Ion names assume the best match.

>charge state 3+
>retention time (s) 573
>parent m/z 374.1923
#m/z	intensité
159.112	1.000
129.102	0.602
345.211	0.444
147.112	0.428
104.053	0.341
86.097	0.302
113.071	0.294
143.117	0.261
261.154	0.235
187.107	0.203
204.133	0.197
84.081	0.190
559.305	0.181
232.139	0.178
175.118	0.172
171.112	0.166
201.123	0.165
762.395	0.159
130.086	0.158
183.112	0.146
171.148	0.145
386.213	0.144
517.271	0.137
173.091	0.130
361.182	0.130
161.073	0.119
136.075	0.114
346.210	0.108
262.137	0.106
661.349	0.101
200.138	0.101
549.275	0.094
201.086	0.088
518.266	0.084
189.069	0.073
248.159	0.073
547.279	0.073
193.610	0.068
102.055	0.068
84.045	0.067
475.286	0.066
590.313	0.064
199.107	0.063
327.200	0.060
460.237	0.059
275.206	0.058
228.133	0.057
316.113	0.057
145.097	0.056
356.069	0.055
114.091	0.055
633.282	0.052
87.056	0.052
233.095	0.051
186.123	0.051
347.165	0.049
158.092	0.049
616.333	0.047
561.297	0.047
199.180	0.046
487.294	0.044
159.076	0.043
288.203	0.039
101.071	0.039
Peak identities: {"84.045": "imm(E-H2O)", "84.081": "imm(K-NH3)", "102.055": "imm(E)", "104.053": "imm(M)", "129.102": "y_1-H2O", "130.086": "y_1-NH3", "143.117": "a_2", "147.112": "y_1", "171.112": "b_2", "200.138": "a_3", "228.133": "b_3", "275.206": "y_2", "316.113": "internal ADE", "475.286": "y_4", "590.313": "y_5", "661.349": "y_6", "762.395": "y_7"}
Best hit: VAGMTADEAKK
Assignment confidence: 0.99
Bonds covered: 8 of 10 | Organism: Nitrospira moscoviensis | Precursor neutral mass: 1119.555 Da

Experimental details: The sample was obtained from Nitrospira moscoviensis. The sample: run type: fraction series; strain: M-1; genome: NZ_CP011801.1; material: cells; medium: NOB mineral salts medium with nitrite; setting: membrane bioreactor, steady state; extract: soluble protein fraction, high pH reversed-phase fractionated; fraction: high pH fraction 1. Digestion protease: trypsin. What were the spectra measured on? Q Exactive.